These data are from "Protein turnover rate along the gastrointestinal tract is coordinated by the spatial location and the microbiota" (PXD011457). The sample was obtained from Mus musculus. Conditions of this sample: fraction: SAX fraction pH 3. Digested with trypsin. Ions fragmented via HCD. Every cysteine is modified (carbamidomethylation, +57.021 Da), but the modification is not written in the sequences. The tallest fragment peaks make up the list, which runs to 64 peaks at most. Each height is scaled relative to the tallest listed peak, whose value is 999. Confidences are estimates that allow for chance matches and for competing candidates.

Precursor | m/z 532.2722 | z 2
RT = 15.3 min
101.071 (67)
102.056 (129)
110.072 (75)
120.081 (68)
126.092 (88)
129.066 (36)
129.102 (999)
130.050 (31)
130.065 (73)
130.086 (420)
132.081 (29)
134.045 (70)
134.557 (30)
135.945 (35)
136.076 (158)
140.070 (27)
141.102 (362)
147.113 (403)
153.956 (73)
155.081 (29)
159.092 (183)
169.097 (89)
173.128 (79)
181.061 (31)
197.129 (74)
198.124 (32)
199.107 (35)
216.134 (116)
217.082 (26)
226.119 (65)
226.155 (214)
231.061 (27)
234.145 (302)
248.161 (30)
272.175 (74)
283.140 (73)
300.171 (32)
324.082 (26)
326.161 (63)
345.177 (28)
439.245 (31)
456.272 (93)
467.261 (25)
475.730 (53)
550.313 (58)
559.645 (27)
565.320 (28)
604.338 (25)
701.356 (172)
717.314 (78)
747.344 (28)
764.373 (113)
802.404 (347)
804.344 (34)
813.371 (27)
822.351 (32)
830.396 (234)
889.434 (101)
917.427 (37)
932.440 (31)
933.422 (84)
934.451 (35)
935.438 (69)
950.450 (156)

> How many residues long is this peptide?
Number of residues: 8.

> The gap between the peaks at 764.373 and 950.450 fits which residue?
The gap equals 186.077 and corresponds to tryptophan (W), which has a residue mass of 186.079.

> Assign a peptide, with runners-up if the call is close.
IWRMNESK, confident

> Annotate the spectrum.
y(1) 147.113
y(2) 234.145
y(6) 764.373
y(7) 950.450
y(7)++ 475.730
b(2) 300.171
b(3) 456.272
b(5) 701.356
b(6) 830.396
b(7) 917.427
y(1)-H2O 129.102
y(1)-NH3 130.086
y(2)-H2O 216.134
y(3)-H2O 345.177
y(6)-NH3 747.344
y(7)-H2O 932.440
y(7)-NH3 933.422
b(3)-NH3 439.245
b(6)-NH3 813.371
a(2) 272.175
a(6) 802.404
a(7) 889.434
imm E 102.056
imm W 159.092

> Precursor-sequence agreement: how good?
The m/z calculates to 532.2713, so the error is +1.7 ppm.

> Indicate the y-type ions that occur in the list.
y1, y2, y6 and y7.

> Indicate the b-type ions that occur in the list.
b2, b3, b5, b6 and b7.

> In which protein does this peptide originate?
Coatomer subunit alpha (Copa, Q8CIE6), residues 231 to 238.